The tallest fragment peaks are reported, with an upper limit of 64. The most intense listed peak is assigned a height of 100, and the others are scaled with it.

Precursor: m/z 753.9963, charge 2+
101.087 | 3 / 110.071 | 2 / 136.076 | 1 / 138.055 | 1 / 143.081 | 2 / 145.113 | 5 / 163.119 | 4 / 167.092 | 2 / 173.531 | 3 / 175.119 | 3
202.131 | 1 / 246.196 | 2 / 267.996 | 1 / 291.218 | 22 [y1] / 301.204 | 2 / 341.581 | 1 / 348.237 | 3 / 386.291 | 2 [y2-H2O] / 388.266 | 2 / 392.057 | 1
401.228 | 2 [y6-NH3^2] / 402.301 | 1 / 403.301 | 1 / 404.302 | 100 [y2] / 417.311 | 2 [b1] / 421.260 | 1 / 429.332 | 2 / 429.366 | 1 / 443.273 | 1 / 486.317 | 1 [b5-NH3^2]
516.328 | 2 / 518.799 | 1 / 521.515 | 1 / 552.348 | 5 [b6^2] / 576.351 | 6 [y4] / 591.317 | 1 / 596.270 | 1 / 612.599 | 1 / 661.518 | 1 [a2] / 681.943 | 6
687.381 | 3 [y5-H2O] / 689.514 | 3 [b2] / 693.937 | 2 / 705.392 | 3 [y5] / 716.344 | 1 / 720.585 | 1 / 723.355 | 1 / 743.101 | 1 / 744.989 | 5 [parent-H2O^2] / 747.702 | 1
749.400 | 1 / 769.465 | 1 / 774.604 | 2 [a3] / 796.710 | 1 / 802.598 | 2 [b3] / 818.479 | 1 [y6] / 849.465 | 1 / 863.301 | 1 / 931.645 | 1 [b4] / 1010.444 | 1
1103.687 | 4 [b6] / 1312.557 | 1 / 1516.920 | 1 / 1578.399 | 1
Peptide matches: {"[iTRAQ4plex]-K[iTRAQ4plex]K[iTRAQ4plex]LEGDLK[iTRAQ4plex]": 0.90}
Molecular formula: C57[13C]12H123N15[15N]4O17
Monoisotopic mass: 1505.9628 Da
Explained intensity: 67%
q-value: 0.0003
Protein: Myosin-11 (MYH11, P35749)
Protein's organism: Homo sapiens
Observed mass: 1505.978 Da
Order not fixed by the main ion series: G5-D6

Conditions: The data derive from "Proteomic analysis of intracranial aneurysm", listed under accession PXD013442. The sample was taken from Homo sapiens. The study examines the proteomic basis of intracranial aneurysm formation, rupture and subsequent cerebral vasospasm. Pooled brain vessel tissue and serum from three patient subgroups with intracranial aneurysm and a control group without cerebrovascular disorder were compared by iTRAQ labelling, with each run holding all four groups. The sample: material: brain vessel tissue; groups in itraq mix: control and three intracranial aneurysm subgroups (pooled). Proteins were proteolysed with trypsin. For these measurements the instrument was LTQ Orbitrap and fragmentation was done by HCD.